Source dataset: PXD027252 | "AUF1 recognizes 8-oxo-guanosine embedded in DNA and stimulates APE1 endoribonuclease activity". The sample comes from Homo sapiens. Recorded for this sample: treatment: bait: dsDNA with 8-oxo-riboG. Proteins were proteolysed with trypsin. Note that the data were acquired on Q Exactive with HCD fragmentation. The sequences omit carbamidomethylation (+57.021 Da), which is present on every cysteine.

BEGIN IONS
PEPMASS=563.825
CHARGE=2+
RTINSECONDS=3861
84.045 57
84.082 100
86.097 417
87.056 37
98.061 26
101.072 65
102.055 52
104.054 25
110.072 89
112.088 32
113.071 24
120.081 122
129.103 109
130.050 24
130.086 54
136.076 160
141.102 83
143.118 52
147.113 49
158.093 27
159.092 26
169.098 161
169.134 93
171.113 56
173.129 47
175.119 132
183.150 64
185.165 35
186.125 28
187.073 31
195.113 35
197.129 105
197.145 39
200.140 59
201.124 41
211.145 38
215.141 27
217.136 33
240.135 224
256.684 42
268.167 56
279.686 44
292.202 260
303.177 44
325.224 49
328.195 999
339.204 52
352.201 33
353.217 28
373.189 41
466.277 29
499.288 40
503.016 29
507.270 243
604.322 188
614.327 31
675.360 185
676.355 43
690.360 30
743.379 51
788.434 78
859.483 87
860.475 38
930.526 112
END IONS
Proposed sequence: VPAAIAPFQGR
Confidence in the match: 98%
Other candidates: none in contention
PTMs: none | Calculated monoisotopic mass: 1125.6295 Da | Source protein: Splicing factor 3B subunit 3 (SF3B3, Q15393) | Species: Homo sapiens | Observed mass: 1125.635 Da | Peptide ends: one end was not made by the enzyme
Fragment annotation: 86.097 is imm. L/I; 507.270 is y4; 240.135 is int(PAA); 604.322 is y5; 675.360 is y6; 175.119 is y1; 120.081 is imm. F; 930.526 is y9; 197.129 is b2; 169.134 is a2; 859.483 is y8; 101.072 is imm. Q; 84.045 is imm. Q-NH3; 268.167 is b3; 339.204 is b4; 373.189 is int(PFQ); 112.088 is imm. R-NH3; 158.093 is y1-NH3